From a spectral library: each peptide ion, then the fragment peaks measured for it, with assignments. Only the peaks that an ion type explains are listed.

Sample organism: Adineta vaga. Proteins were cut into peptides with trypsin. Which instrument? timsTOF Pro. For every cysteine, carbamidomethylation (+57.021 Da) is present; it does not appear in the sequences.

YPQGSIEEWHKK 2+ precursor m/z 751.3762
(233.126, 6)[a2] (275.210, 4)[y2] (371.173, 7)[b3-H2O] (389.185, 7)[b3] (412.265, 17)[y3] (446.209, 9)[b4]
(483.256, 5)[internal PQGSI] (581.285, 7)[internal EWHK] (598.351, 19)[y4] (612.308, 10)[y10-H2O(2+)] (612.809, 19)[y10-NH3(2+)] (621.313, 8)[y10(2+)]
(621.815, 13)[y10(2+) M+1] (628.320, 5)[b6-H2O] (661.340, 21)[y11-NH3(2+)] (669.847, 100)[y11(2+)] (678.328, 9)[b11(2+)] (727.385, 8)[y5]
(742.371, 12)[p-H2O(2+)] (742.870, 40)[p-NH3(2+)] (856.433, 15)[y6] (969.517, 14)[y7] (1056.549, 17)[y8] (1113.564, 30)[y9]
(1223.615, 4)[y10-H2O] (1241.635, 12)[y10] (1338.689, 6)[y11] (1355.628, 5)[b11]
Estimated probability: 0.99

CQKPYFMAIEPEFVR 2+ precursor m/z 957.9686
(289.096, 58)[b2] (399.183, 15)[b3-H2O] (417.191, 44)[b3] (421.255, 14)[y3] (647.352, 97)[y5] (677.302, 18)[b5]
(749.872, 14)[y12(2+)] (776.392, 43)[y6] (813.928, 97)[y13(2+)] (824.375, 23)[b6] (938.387, 14)[b7-NH3] (949.453, 100)[p-NH3(2+)]
(960.517, 39)[y8] (1091.557, 25)[y9] (1498.746, 38)[y12]
Estimated probability: 0.99

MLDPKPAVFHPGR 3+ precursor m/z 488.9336
(217.139, 6)[a2] (232.138, 3)[y2] (245.132, 3)[b2] (257.141, 3)[internal FH-CO] (285.133, 6)[internal FH] (312.166, 8)[y3-NH3]
(329.194, 43)[y3] (341.181, 4)[internal DPK] (360.159, 3)[b3] (384.202, 3)[internal VFH] (440.744, 19)[y8(2+)] (448.243, 3)[y4-H2O]
(466.252, 20)[y4] (493.315, 6)[internal PKPAV] (504.790, 11)[y9(2+)] (552.293, 10)[internal PAVFH] (596.298, 4)[y5-NH3] (613.321, 38)[y5]
(640.380, 5)[internal PKPAVF] (712.390, 15)[y6] (753.401, 6)[b7] (783.428, 29)[y7] (852.469, 5)[b8] (863.451, 8)[y8-NH3]
(880.481, 100)[y8]
Estimated probability: 0.99

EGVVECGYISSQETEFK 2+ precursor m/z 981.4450
(286.141, 29)[b3] (367.199, 12)[b4-H2O] (385.209, 26)[b4] (446.174, 10)[internal VECG] (486.256, 8)[a5] (496.240, 20)[b5-H2O]
(514.249, 31)[b5] (524.274, 20)[y4] (653.310, 12)[y5] (656.273, 12)[b6-H2O] (674.282, 22)[b6] (713.291, 11)[b7-H2O]
(724.828, 7)[y12(2+)] (731.305, 20)[b7] (781.373, 13)[y6] (838.879, 21)[y14(2+)] (868.407, 39)[y7] (876.360, 16)[b8-H2O]
(894.368, 27)[b8] (955.434, 100)[y8] (972.437, 7)[p-H2O(2+)] (989.444, 21)[b9-H2O] (1007.448, 17)[b9] (1068.521, 46)[y9]
(1094.478, 7)[b10] (1231.586, 11)[y10] (1288.617, 17)[y11] (1289.613, 21)[y11 M+1] (1448.626, 16)[y12] (1577.668, 8)[y13]
Estimated probability: 0.99

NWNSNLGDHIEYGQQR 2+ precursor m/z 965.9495
(301.130, 17)[b2] (431.235, 24)[y3] (488.250, 40)[y4] (616.250, 22)[b5] (651.317, 33)[y5] (712.309, 23)[b6-NH3]
(715.341, 24)[y12(2+)] (729.333, 38)[b6] (758.865, 18)[y13(2+)] (769.319, 17)[b7-NH3] (780.365, 82)[y6] (815.884, 80)[y14(2+)]
(893.451, 64)[y7] (956.938, 78)[p-H2O(2+)] (957.423, 26)[p-NH3(2+)] (957.448, 100)[p-H2O(2+) M+1] (1030.512, 40)[y8] (1038.440, 26)[b9]
(1202.553, 54)[y10] (1280.579, 27)[b11]
Estimated probability: 0.99

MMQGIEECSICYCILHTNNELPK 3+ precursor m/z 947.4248
(244.166, 11)[y2] (263.089, 12)[b2] (299.174, 7)[internal QGI] (357.250, 7)[y3] (391.148, 37)[b3] (448.172, 35)[b4]
(486.296, 7)[y4] (533.261, 37)[a5] (561.255, 59)[b5] (690.302, 16)[b6] (815.427, 12)[y7] (819.339, 15)[b7]
(831.396, 15)[y13(2+)] (860.070, 56)[y21(3+)] (931.447, 32)[y15(2+)] (941.417, 15)[p-H2O(3+)] (952.479, 14)[y8] (1011.466, 29)[y16(2+)]
(1011.967, 42)[y16(2+) M+1] (1065.568, 15)[y9] (1075.987, 49)[y17(2+)] (1131.507, 9)[y18-H2O(2+)] (1131.992, 9)[y18-NH3(2+)] (1140.510, 81)[y18(2+)]
(1197.047, 28)[y19(2+)] (1217.046, 10)[y20-NH3(2+)] (1225.564, 57)[y20(2+)] (1226.061, 100)[y20(2+) M+1] (1289.598, 33)[y21(2+)]
Estimated probability: 0.99